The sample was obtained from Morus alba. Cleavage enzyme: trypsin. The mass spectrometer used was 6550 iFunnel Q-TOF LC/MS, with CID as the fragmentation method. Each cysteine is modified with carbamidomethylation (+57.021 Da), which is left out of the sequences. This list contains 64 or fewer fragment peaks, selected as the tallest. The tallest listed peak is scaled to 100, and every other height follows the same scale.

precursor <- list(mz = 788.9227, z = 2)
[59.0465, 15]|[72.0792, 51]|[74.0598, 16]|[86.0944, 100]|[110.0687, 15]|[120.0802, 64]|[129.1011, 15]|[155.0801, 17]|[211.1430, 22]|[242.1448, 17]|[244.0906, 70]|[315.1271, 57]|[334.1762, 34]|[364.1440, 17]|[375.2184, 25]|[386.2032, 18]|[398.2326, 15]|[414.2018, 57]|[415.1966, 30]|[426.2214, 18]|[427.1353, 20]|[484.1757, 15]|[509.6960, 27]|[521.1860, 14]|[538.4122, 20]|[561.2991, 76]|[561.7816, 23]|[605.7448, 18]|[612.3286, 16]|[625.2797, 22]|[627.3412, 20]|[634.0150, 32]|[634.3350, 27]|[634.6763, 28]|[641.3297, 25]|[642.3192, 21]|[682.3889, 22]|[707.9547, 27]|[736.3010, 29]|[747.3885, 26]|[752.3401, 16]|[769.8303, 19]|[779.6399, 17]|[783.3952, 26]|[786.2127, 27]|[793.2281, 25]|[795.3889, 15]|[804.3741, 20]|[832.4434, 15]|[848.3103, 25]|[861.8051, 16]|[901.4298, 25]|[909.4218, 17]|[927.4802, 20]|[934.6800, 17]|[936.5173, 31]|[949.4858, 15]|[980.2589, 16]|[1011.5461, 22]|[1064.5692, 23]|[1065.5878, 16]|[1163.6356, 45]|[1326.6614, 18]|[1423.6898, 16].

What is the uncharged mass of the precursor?
1575.831 Da, obtained as 2 × (m/z − 1.00728).

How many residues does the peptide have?
14 residues.

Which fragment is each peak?
y3 +LDK at 375.2184, y4 +W at 561.2991, y7 +YLV at 936.5173, y8 +Q at 1064.5692, y9 +V at 1163.6356, b3 +DGA at 244.0906, b4 +A at 315.1271, b5 +V at 414.2018, b7 +VQ at 641.3297, b8 +Y at 804.3741, y1-H2O at 129.1011, a5 at 386.2032, internal WLD at 415.1966, Imm-V at 72.0792, Imm-L/I at 86.0944

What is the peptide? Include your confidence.
#1 DGAAVVQYLVWLDK, confident

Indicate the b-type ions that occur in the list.
b3, b4, b5, b7 and b8.